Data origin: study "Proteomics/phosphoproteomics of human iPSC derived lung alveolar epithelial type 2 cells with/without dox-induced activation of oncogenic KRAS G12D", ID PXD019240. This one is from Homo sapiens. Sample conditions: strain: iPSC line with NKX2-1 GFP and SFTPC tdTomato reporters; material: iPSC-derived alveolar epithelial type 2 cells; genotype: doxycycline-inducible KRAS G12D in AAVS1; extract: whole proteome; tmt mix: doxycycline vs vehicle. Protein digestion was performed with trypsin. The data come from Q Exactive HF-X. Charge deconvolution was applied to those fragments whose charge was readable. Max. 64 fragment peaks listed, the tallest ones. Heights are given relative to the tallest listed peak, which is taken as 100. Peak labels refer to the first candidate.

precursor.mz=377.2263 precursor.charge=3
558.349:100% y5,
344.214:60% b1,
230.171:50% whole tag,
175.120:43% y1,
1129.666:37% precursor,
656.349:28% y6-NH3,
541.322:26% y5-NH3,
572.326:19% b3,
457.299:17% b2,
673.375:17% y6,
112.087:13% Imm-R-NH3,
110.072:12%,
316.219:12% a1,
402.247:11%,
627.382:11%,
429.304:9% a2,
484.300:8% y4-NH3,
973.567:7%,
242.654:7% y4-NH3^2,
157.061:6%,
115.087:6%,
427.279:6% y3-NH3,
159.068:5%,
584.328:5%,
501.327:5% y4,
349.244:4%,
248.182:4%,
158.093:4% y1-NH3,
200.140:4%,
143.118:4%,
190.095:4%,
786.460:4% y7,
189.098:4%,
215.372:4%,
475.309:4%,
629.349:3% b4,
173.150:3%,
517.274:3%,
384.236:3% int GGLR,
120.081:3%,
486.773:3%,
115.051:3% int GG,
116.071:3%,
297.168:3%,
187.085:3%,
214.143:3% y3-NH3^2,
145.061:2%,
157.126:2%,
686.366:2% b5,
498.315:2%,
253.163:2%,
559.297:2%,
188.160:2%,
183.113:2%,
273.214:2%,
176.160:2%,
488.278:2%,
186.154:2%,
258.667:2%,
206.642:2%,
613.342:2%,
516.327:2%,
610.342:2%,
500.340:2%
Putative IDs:
* (+229.16)-NLN(+0.98)GGLRR (0.99)
Monoisotopic mass: 1128.6566 Da
Mass error: +0.4 ppm
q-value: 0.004
Species: Homo sapiens